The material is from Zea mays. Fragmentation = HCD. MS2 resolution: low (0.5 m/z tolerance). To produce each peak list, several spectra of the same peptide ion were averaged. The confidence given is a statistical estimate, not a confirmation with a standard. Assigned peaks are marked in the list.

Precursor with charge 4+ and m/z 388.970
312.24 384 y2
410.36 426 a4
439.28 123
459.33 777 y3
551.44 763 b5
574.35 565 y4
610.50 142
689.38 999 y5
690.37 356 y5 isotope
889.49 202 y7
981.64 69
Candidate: LARPLLSLDDFHR
Certainty: very high
Competing matches: none in contention
Calculated monoisotopic mass: 1551.8522 Da
Explained intensity: 93%
Stretches of unproven order: L1-L5, S7-L8, H12-R13